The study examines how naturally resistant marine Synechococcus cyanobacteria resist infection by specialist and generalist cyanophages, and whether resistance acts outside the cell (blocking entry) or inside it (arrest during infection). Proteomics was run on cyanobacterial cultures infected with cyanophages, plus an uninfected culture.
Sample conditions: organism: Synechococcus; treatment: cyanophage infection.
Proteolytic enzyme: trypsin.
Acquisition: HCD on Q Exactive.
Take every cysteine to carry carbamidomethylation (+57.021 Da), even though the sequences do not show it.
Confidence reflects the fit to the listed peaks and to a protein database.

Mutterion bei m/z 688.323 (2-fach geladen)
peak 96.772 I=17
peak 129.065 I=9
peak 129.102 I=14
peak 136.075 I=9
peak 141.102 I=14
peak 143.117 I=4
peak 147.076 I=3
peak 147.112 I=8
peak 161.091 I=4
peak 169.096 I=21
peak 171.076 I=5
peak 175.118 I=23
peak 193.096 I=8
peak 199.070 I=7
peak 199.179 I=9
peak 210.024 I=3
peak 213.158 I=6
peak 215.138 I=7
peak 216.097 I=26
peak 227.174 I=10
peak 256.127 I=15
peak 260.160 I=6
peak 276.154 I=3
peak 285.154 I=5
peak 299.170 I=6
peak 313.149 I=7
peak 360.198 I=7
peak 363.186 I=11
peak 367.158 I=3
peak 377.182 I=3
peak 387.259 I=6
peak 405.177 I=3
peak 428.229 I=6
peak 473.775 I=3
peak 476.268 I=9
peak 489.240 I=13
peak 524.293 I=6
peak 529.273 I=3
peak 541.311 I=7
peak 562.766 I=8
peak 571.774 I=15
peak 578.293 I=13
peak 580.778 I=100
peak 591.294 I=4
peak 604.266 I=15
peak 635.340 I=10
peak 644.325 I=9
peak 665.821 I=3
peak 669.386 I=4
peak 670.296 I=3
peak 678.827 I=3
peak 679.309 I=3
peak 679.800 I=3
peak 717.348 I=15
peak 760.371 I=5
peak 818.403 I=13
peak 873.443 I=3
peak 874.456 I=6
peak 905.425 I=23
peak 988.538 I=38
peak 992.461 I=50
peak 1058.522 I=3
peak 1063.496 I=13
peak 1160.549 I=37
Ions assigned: 580.778 [y11++], 992.461 [y9], 1160.549 [y11], 216.097 [b2], 905.425 [y8], 175.118 [y1], 169.096 [int PA], 256.127 [int PAS], 571.774 [y11-H2O++], 717.348 [y6], 604.266 [y5], 141.102 [int PA-CO], 1063.496 [y10], 818.403 [y7], 489.240 [y4], 360.198 [y3], 199.070 [b2-NH3], 313.149 [b3], 215.138 [int TL], 285.154 [a3], 367.158 [b4-NH3]
Likeliest peptide: TNPASSTLDEGQR, probability 0.99
Molecular formula: C54H90N18O24
Theoretical neutral mass: 1374.6375 Da
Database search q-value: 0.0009